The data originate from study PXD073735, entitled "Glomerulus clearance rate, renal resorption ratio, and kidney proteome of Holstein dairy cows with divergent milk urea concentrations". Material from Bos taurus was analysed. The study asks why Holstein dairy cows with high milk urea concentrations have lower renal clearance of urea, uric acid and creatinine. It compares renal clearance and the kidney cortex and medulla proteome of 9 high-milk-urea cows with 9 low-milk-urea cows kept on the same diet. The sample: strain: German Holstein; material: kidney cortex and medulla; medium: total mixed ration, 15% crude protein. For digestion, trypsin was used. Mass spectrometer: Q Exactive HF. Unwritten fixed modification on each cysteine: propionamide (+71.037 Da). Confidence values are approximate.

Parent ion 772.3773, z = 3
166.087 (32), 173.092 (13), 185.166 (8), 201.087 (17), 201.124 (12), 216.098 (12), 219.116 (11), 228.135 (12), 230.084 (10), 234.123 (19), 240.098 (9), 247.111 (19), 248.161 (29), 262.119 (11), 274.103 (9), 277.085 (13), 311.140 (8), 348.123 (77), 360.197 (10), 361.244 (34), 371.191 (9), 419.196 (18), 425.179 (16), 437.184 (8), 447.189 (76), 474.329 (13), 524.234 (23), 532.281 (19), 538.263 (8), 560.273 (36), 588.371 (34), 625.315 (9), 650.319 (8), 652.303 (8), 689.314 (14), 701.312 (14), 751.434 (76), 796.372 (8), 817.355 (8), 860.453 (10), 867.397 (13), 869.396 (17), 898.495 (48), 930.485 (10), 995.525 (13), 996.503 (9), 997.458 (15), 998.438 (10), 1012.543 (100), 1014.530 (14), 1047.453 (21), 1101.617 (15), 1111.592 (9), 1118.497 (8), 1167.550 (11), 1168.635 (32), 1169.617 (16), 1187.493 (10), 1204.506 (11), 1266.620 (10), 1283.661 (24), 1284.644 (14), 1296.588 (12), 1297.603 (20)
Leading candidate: AEM(ox)VIEQNTDGVNFYNILTK 0.99
Mods: oxidation on M3; Calculated mass: 2314.1151 Da; Backbone bonds with an ion: 15 of 19; Species: Bos taurus; Measured neutral mass: 2314.110 Da
Ions assigned: 173.092 = a2, 201.087 = b2, 216.098 = int(NT), 219.116 = int(M(ox)V-CO), 228.135 = int(NI), 234.123 = int(NF-CO), 247.111 = int(M(ox)V), 248.161 = y2, 262.119 = int(NF), 274.103 = int(TDG), 277.085 = int(EM(ox)), 311.140 = int(FY), 348.123 = b3, 360.197 = int(M(ox)VI), 361.244 = y3, 371.191 = int(IEQ), 419.196 = a4, 425.179 = int(NFY), 447.189 = b4, 474.329 = y4, 532.281 = a5, 538.263 = int(FYNI), 560.273 = b5, 588.371 = y5, 625.315 = b6-CH4SO, 689.314 = b6, 751.434 = y6, 898.495 = y7, 995.525 = y8-NH3, 1012.543 = y8, 1168.635 = y10, 1187.493 = b11-NH3, 1204.506 = b11, 1266.620 = y11-NH3, 1283.661 = y11